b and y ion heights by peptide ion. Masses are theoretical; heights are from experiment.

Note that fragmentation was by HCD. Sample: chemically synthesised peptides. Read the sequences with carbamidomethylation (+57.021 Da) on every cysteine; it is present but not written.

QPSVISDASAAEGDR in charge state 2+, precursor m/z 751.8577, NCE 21
-----
347.17;0.14 [y3]
476.21;0.14 [y4]
546.25;0.05 [y11^2+]
547.25;0.14 [y5]
618.28;0.14 [y6]
687.83;0.05 [y14^2+]
705.32;0.27 [y7]
776.35;0.18 [y8]
891.38;0.23 [y9]
978.41;1.00 [y10]
1091.50;0.50 [y11]
1277.60;0.05 [y13]
-----

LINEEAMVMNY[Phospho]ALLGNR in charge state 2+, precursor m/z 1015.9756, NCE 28
-----
175.12;0.07 [y1]
227.18;0.07 [b2]
341.22;0.15 [b3]
346.18;0.41 [y3]
459.27;0.23 [y4]
572.35;0.08 [y5]
599.30;0.07 [b5]
643.39;0.08 [y6]
670.34;0.17 [b6]
801.38;0.08 [b7]
886.42;0.12 [y7]
900.45;0.07 [b8]
1000.46;0.34 [y8]
1131.50;1.00 [y9]
1230.57;0.48 [y10]
1361.61;0.42 [y11]
1432.65;0.31 [y12]
1561.69;0.07 [y13]
-----

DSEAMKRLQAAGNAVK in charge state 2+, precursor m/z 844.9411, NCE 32
-----
203.07;0.07 [b2]
332.11;0.32 [b3]
403.15;0.73 [b4]
514.30;0.02 [y10^2+]
534.19;0.22 [b5]
578.35;0.27 [y11^2+]
643.87;0.20 [y12^2+]
662.28;0.05 [b6]
679.39;0.22 [y13^2+]
743.91;0.07 [y14^2+]
787.43;0.39 [y15^2+]
1027.60;1.00 [y10]
1155.70;0.37 [y11]
1286.74;0.17 [y12]
1357.77;0.05 [y13]
-----